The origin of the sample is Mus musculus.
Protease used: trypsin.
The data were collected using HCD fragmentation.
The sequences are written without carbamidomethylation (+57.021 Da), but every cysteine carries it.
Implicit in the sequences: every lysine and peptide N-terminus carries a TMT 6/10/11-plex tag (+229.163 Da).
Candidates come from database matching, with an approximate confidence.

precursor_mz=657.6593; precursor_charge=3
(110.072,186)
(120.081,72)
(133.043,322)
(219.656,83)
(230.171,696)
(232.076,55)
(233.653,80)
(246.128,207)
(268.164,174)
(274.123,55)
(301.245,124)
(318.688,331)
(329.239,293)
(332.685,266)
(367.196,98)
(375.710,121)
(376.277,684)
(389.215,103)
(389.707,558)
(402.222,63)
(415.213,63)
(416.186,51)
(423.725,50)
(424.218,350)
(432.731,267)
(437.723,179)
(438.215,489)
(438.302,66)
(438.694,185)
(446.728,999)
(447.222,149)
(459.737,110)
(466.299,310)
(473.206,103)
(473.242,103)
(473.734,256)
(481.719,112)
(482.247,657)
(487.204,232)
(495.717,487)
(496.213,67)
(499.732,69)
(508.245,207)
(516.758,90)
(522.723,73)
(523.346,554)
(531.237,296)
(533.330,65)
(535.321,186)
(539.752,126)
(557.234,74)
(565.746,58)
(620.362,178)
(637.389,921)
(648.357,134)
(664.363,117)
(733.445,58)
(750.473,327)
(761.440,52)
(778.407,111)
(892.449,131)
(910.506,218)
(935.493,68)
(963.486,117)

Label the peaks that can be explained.
376.277: y1 +K
523.346: y2 +F
637.389: y3 +N
750.473: y4 +I
910.506: y5 +C
329.239: b1 +V
466.299: b2 +H
233.653: b2^2+
438.694: b5^2+ +S(ph)EN
495.717: b6^2+ +N
531.237: b7^2+ +A
620.362: y3-17
733.445: y4-17
535.321: b3-98
268.164: b3-98^2+
664.363: b4-98
332.685: b4-98^2+
778.407: b5-98
389.707: b5-98^2+
892.449: b6-98
446.728: b6-98^2+
487.204: b6-17^2+
963.486: b7-98
482.247: b7-98^2+
522.723: b7-17^2+
301.245: a1
438.302: a2
232.076: int. AC
246.128: int. CI-28
274.123: int. CI
110.072: imm(H)
120.081: imm(F)
133.043: imm(C(cam))
230.171: whole tag

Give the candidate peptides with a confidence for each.
VHS(ph)ENNACINFK (confidence 99%)

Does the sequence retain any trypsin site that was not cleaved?
No.